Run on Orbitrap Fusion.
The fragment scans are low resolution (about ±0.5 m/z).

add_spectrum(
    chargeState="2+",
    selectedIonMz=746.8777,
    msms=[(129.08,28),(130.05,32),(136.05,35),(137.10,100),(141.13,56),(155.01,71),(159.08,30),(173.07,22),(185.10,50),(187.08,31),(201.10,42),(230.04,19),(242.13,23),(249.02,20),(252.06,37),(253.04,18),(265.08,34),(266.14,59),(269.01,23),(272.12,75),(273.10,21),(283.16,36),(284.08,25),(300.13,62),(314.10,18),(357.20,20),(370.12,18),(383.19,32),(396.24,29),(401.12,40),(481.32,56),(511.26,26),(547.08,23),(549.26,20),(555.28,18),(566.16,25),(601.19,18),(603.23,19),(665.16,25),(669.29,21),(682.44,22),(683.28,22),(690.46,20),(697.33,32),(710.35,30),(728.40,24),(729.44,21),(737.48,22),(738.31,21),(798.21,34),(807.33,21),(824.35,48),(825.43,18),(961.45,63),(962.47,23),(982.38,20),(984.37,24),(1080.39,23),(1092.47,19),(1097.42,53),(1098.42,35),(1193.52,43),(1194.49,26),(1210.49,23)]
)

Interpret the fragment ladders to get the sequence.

The precursor m/z of 746.8777 at charge 2+ translates to a neutral mass of 1491.741 Da.

The y ladder begins at 19.018 (water plus a proton) and is read from the C-terminus:
y? 155.01: +135.99 = a gap (residues unknown)
y? 283.16: +128.15 = K/Q
y? 396.24: +113.08 = L/I
y? 511.26: +115.02 = D
y? 710.35: +199.09 = a gap consistent with A + K/Q
y? 824.35: +114.00 = N
y? 961.45: +137.10 = H
y? 1092.47: +131.02 = M
y? 1193.52: +101.05 = T
Final y -> MH+: 299.23 = a gap consistent with L/I + W

Reading the b ions from the N-terminus, with a proton (1.007) as the start:
b2 300.13: +299.12 = a gap consistent with L/I + W
b3 401.12: +100.99 = T
b5 669.29: +268.17 = a gap consistent with H + M
b? 982.38: +313.09 = a gap (residues unknown)
b? 1097.42: +115.04 = D
b? 1210.49: +113.07 = L/I
Step from the last b ion to MH+ less water: 264.25 = a gap consistent with T + Y

Putting the steps together: [299.12]TMHN[199.09]DL(K/Q)[135.99]. This is not a full sequence. Read L as L or I.

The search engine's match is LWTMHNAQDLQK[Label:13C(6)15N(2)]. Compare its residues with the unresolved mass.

LW accounts for the 299.12 gap (calc. 299.163).
AQ accounts for the 199.09 gap (calc. 199.096).
K[Label:13C(6)15N(2)] accounts for the 135.99 gap (calc. 136.109).
Its calculated mass is 1491.738 Da, and the precursor gives 1491.741.

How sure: 99%
What each peak is:
mz,ion
155.01,y1
283.16,y2
396.24,y3
511.26,y4
710.35,y6
824.35,y7
961.45,y8
481.32,y8^2+
1092.47,y9
1193.52,y10
690.46,y11^2+
300.13,b2
401.12,b3
669.29,b5
982.38,b8
1097.42,b9
549.26,b9^2+
1210.49,b10
137.10,y1-H2O
265.08,y2-H2O
266.14,y2-NH3
807.33,y7-NH3
383.19,b3-H2O
1080.39,b9-NH3
272.12,a2
159.08,immonium W
825.43,y7 isotope
962.47,y8 isotope
1098.42,b9 isotope
1194.49,y10 isotope